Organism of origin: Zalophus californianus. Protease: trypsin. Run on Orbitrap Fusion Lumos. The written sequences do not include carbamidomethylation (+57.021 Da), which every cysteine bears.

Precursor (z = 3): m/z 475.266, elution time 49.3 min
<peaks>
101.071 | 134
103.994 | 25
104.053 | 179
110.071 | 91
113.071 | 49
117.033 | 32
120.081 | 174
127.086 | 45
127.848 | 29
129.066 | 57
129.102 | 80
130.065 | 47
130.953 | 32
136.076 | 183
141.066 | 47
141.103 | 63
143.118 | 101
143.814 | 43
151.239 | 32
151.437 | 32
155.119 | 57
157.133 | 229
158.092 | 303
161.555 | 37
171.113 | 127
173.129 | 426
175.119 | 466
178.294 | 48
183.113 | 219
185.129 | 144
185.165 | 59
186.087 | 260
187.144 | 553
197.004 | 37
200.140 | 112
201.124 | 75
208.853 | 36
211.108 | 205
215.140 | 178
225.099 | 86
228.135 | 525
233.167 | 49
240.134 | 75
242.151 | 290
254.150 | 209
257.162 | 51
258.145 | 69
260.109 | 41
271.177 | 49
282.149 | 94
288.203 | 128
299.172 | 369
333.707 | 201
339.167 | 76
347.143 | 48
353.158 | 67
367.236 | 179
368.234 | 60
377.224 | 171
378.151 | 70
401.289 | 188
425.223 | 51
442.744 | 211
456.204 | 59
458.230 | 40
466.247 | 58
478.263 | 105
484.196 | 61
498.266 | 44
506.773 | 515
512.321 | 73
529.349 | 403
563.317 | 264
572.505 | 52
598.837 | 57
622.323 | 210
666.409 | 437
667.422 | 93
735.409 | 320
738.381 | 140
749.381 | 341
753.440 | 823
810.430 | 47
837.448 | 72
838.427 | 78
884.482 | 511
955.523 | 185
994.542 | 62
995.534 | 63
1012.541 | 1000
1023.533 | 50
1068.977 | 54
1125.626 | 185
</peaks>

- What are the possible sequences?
  1. INALGAMSHQLIR (99%)

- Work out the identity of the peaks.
  y9	1012.541
y6	753.440
b2	228.135
y9^2	506.773
y7	884.482
y1	175.119
y5	666.409
y4	529.349
b3	299.172
y1-NH3	158.092
internal QL	242.151
y10^2	563.317
internal NA	186.087
internal AL-CO	157.133
y7^2	442.744
b2-NH3	211.108
y5^2	333.707
y3	401.289
y10	1125.626
y8	955.523
M immonium	104.053
y6^2	377.224
internal AL	185.129
Q immonium	101.071
y2	288.203
internal LG	171.113
a2	200.140
y8^2	478.263
internal LG-CO	143.118
b3-NH3	282.149
H immonium	110.071
internal SH	225.099
y4-NH3	512.321
internal SHQ	353.158
internal MSHQ	484.196
y11^2	598.837
internal GA	129.066
a3	271.177
internal GAMS	347.143
internal GAM	260.109